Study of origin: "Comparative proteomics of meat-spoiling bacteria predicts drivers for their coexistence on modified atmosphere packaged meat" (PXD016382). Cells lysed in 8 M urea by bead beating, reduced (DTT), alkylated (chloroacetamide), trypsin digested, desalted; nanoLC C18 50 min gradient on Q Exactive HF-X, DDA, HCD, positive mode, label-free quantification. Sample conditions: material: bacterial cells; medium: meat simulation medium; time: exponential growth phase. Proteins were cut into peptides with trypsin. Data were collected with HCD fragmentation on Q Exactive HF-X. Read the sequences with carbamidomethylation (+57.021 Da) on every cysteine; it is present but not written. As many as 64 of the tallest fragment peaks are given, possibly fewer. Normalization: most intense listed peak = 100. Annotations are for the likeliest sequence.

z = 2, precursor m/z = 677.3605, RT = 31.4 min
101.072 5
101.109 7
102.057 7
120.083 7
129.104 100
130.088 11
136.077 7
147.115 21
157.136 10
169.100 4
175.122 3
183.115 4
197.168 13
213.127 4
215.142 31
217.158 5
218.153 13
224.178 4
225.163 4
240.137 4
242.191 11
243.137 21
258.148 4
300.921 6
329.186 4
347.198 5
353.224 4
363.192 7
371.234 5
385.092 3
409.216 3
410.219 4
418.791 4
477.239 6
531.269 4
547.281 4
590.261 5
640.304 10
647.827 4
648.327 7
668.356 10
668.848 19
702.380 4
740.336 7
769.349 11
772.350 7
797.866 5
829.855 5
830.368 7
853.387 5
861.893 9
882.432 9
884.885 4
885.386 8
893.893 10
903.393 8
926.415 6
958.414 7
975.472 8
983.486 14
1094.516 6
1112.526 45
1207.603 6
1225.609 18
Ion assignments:
147.115  y1
363.192  y3
477.239  y4
640.304  y5
769.349  y6
882.432  y7
983.486  y8
1112.526  y9
1225.609  y10
242.191  b2
371.234  b3
1207.603  b10
129.104  y1-H2O
130.088  y1-NH3
258.148  y2-H2O
1094.516  y9-H2O
224.178  b2-H2O
225.163  b2-NH3
353.224  b3-H2O
531.269  b9-NH3²⁺
101.109  a1
668.356  p-H2O²⁺
668.848  p-NH3²⁺
102.057  imm. E
136.077  imm. Y
Suggested sequence: KIETLEYNSEK
Conf.: 0.99
Also possible: n/a
PTMs: none
Monoisotopic mass: 1352.6824 Da
Precursor error: +17.8 ppm
Explained intensity: 56%
From protein: Regulator of chromosome segregation-like C-terminal domain-containing protein (BTBSAS_310001, A0A2X0Q7C4)
Protein positions: 120-130